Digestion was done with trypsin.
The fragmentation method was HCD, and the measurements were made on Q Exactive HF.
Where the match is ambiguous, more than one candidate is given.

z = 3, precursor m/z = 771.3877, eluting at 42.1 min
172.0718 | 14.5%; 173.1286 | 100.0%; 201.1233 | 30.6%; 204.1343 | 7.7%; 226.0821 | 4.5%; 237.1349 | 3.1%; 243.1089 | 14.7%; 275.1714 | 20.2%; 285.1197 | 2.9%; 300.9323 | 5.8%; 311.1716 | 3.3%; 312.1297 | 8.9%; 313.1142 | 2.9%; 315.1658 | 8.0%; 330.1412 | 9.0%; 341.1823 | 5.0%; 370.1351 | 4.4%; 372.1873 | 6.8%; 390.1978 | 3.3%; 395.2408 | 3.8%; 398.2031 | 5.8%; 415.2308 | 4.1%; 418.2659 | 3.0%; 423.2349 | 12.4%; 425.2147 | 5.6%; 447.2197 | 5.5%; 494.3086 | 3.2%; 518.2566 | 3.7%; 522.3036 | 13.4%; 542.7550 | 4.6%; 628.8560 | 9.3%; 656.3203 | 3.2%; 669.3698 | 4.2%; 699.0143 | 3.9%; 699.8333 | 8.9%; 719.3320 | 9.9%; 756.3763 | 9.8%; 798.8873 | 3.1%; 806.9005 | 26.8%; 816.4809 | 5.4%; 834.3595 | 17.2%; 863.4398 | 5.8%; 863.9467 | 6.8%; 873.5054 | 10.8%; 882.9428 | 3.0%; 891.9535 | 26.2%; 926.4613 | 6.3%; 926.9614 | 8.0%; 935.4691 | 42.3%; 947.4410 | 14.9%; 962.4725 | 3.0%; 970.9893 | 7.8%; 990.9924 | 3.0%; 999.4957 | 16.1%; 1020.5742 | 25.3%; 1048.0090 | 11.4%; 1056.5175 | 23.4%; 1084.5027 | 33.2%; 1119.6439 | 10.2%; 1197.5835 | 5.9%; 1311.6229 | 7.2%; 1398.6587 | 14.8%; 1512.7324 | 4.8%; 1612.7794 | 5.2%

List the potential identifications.
SINGASGLTLSNIHIDNSAGDAGK
Estimated confidence: confident, 99%
Close rivals: -

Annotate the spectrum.
172.0718  internal NG
173.1286  a2
201.1233  b2
204.1343  y2
243.1089  internal NGA
275.1714  y3
315.1658  b3
330.1412  internal NGAS
372.1873  b4
390.1978  y4
425.2147  b5-18
447.2197  y5
518.2566  y6
542.7550  y11(2+)
656.3203  y13(2+)
699.8333  y14(2+)
719.3320  y8
756.3763  y15(2+)
806.9005  y16(2+)
834.3595  y9
863.4398  y17(2+)
863.9467  y17(2+) iso1
882.9428  y18-18(2+)
891.9535  y18(2+)
926.4613  y19-18(2+)
926.9614  y19-17(2+)
935.4691  y19(2+)
947.4410  y10
962.4725  y20-17(2+)
970.9893  y20(2+)
990.9924  y21-17(2+)
999.4957  y21(2+)
1048.0090  y22-17(2+)
1056.5175  y22(2+)
1084.5027  y11
1197.5835  y12
1311.6229  y13
1398.6587  y14
1612.7794  y16

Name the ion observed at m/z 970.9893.
The peak at m/z 970.9893 is assigned to y20(2+), which represents the last 20 residues (ASGLTLSNIHIDNSAGDAGK), charge 2+.

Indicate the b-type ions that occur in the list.
b2, b3 and b4.

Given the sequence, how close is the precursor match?
With a calculated m/z of 771.3874, the error comes to +0.4 ppm.

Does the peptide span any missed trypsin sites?
It has none.